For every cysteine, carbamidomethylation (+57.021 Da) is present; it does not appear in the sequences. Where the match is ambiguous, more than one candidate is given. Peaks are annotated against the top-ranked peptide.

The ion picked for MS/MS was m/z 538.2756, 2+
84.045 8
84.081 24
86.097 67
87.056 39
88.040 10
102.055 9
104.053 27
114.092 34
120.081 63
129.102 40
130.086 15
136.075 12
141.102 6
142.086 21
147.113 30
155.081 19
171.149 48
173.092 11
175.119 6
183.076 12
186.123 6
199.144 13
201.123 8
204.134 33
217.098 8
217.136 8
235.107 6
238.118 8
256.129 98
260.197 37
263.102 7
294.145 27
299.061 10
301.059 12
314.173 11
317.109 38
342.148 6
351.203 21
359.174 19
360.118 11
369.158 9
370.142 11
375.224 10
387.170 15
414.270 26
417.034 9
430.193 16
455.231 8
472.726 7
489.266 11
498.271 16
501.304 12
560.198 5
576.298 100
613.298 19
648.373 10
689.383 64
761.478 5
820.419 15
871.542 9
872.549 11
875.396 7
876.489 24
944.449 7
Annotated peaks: 84.08 (imm(K-17)); 86.10 (imm(L/I)); 87.06 (imm(N)); 88.04 (imm(D)); 104.05 (imm(M)); 114.09 (a1); 129.10 (y1-18); 130.09 (y1-17); 142.09 (b1); 147.11 (y1); 201.12 (internal-IS); 238.12 (b2-18); 256.13 (b2); 260.20 (y2); 317.11 (internal-SND); 359.17 (a3); 369.16 (b3-18); 370.14 (b3-17); 375.22 (y3); 387.17 (b3); 430.19 (internal-ISND); 489.27 (y4); 576.30 (y5); 689.38 (y6); 820.42 (y7)
ID: [+27.9949]-INMISNDLK
Est. probability: 0.75
Alternatives: none of these (0.25)
Precursor neutral mass: 1074.537 Da

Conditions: The specimen is from Segatella baroniae B14. Recorded for this sample: strain: B14; material: cells; medium: M2-B. For digestion, trypsin was used. For these measurements the instrument was Q Exactive HF and fragmentation was done by HCD.